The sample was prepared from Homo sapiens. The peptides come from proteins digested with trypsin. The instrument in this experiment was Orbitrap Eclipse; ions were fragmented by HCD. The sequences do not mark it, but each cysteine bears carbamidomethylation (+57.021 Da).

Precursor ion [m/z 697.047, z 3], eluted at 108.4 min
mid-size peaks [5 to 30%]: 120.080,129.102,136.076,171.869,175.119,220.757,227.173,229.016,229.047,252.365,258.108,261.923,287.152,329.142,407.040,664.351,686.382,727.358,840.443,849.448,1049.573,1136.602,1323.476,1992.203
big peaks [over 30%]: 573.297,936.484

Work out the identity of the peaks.
175.119 [y1 +R] | 573.297 [y5] | 287.152 [y5++] | 686.382 [y6 +L] | 849.448 [y7 +Y] | 936.484 [y8 +S] | 1049.573 [y9 +L] | 1136.602 [y10 +S] | 258.108 [b3 +AAD] | 329.142 [b4 +A] | 727.358 [b8] | 840.443 [b9 +L] | 227.173 [internal IL] | 136.076 [imm(Y)]

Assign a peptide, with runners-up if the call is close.
AADAVGEILLSLSYLPTAER (0.90)

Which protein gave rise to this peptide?
Synaptotagmin-12 (SYT12, Q8IV01), residues 280 to 299.

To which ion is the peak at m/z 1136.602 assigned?
m/z 1136.602 is identified as y10, representing the last 10 residues (SLSYLPTAER), charge 1+.